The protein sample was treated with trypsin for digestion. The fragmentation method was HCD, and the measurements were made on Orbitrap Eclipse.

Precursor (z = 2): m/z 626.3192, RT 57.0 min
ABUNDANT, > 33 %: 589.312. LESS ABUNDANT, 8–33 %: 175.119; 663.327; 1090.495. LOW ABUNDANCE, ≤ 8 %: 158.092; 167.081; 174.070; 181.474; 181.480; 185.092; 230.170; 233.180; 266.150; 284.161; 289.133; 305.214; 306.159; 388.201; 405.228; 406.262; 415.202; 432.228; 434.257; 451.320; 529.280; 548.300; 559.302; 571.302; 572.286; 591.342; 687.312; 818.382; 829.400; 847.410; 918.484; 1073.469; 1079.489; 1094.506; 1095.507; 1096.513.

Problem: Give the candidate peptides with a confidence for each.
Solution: (+304.21)-ENDPSVMR
Estimated probability: 99%

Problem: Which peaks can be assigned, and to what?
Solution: 158.092: y1-NH3, 167.081: int PS-H2O, 175.119: y1, 185.092: int PS, 266.150: int PSV-H2O, 284.161: int PSV, 289.133: y2-NH3, 305.214: tag ion, 306.159: y2, 388.201: y3-NH3, 405.228: y3, 406.262: a1, 415.202: int PSVM, 434.257: b1, 548.300: b2, 571.302: y5-H2O, 572.286: y5-NH3, 589.312: y5, 663.327: b3, 687.312: y6-NH3, 818.382: y7, 829.400: b5-H2O, 847.410: b5

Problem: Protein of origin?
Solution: Acetyl-CoA carboxylase 1 (ACACA, Q13085, Homo sapiens), residues 748 to 755 (not unique: other genes encoding it, 1).

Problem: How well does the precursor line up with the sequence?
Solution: A theoretical m/z of 626.3198 puts the error at -0.9 ppm.

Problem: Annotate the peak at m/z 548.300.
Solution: That's b2 at m/z 548.300, in other words the first 2 residues (EN), charge 1+.